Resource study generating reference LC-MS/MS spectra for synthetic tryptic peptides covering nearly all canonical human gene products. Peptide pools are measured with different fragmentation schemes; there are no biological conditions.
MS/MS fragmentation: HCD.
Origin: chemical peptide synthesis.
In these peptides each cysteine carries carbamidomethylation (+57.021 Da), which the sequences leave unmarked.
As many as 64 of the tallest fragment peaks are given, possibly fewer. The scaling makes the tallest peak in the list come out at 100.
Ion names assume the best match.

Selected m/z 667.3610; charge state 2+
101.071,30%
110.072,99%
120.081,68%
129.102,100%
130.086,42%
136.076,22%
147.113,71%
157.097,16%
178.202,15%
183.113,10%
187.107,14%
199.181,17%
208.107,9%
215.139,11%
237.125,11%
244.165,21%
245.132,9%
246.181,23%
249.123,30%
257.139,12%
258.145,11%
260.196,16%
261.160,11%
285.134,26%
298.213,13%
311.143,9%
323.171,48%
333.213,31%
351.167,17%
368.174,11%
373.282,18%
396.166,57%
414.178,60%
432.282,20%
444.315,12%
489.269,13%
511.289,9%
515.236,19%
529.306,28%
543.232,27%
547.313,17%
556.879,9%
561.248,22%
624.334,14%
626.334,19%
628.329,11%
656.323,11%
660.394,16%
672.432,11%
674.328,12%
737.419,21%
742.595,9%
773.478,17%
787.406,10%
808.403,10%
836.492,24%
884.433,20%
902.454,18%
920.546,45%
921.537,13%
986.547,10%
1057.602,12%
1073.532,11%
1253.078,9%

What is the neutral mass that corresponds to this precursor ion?
1332.707 Da = 2 × (m/z − 1.00728).

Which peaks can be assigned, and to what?
y1 +K	147.113
y2 +V	246.181
y3 +S	333.213
y4 +V	432.282
y5 +D	547.313
y6 +L	660.394
y7 +I	773.478
y8 +F	920.546
y9 +H	1057.602
y9^2	529.306
b3 +EFH	414.178
b4 +F	561.248
b5 +I	674.328
b6 +L	787.406
b7 +D	902.454
y1-H2O	129.102
y1-NH3	130.086
b3-H2O	396.166
b4-H2O	543.232
b5-H2O	656.323
b7-H2O	884.433
a2	249.123
VS internal	187.107
FH-CO internal	257.139
FI internal	261.160
FH internal	285.134
FILD internal	489.269
imm(H)	110.072
imm(F)	120.081

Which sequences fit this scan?
#1 EFHFILDVSVK, very strong, 99%